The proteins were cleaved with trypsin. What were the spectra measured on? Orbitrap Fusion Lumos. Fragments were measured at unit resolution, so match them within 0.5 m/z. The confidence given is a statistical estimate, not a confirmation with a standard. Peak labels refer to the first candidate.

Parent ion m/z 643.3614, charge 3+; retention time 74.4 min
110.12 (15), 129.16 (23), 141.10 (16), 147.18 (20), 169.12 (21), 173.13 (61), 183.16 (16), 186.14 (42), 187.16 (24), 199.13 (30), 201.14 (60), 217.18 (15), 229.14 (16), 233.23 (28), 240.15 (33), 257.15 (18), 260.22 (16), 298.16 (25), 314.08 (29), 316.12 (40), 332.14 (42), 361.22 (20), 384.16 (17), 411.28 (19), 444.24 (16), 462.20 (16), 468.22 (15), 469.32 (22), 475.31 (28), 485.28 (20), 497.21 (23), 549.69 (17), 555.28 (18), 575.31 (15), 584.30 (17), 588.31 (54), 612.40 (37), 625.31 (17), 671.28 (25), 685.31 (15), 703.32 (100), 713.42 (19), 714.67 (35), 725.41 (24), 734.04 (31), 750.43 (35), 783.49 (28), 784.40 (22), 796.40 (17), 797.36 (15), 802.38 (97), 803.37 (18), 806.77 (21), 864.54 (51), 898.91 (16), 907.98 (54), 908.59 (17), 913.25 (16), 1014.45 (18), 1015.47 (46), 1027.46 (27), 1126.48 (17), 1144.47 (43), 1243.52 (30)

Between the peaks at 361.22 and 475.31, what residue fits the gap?
The difference is 114.09, which corresponds to asparagine (N), residue mass 114.04.

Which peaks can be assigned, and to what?
703.32 y6, 802.38 y7, 173.13 a2, 201.14 b2, 907.98 y17++, 588.31 y5, 864.54 y16++, 1015.47 y10, 1144.47 y11, 316.12 b3, 750.43 y14++, 714.67 y13++, 1243.52 y12, 475.31 y4, 1027.46 b10, 298.16 b3-H2O, 671.28 b13++, 806.77 y15++, 147.18 y1, 361.22 y3, 803.37 y7 13C, 1126.48 b11, 260.22 y2, 898.91 y17-H2O++, 685.31 b6

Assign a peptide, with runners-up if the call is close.
LSDLAK(cam)VEGGVVDLNTLK
ID confidence: 85%
Could also be: none of these, 15%

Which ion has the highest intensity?
Ion: y6. m/z: 703.32. Corresponds to the last 6 residues (DLNTLK), charge 1+.

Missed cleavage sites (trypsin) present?
Count: 0.

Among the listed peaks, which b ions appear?
b2, b3, b6, b10, b11 and b13.

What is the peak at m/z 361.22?
m/z 361.22 represents y3, namely the last 3 residues (TLK), charge 1+.